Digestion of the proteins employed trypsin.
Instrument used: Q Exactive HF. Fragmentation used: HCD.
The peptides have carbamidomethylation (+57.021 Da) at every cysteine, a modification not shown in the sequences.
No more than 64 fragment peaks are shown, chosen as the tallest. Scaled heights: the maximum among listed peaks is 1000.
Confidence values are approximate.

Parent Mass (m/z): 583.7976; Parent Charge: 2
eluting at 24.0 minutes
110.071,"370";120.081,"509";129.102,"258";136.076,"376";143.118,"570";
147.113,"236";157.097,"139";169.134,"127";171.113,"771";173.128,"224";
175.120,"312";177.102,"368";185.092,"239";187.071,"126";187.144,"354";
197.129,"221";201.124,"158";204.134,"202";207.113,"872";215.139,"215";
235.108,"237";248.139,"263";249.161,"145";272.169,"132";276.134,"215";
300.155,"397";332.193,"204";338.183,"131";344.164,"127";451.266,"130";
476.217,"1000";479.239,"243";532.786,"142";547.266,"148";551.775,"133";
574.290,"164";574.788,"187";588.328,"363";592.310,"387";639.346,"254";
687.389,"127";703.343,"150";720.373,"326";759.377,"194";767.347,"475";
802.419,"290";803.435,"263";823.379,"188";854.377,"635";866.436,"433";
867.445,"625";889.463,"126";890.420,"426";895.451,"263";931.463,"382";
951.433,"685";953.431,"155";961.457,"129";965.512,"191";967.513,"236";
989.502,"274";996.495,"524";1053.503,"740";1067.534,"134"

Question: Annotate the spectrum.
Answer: {"147.113": "y1 +K", "204.134": "y2 +G", "332.193": "y3 +Q", "592.310": "y5 +LM(+15.99)", "720.373": "y6 +Q", "867.445": "y7 +F", "1053.503": "y9 +GE", "171.113": "b2 +IG", "300.155": "b3 +E", "129.102": "y1-H2O", "703.343": "y6-NH3", "989.502": "y9-CH4SO", "143.118": "a2", "574.788": "parent-H2O++", "120.081": "Imm-F"}

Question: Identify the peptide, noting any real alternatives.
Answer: IGEFQLM(+15.99)QGK
ID confidence: near certain
Lower-ranked matches: none in contention
Further peaks fit a co-eluting peptide: SFEDVHLYR (2+, m/z 583.28): y1 175.120, b2 235.108, y2 338.183, y3 451.266, y4 588.328, y6 802.419, y7 931.463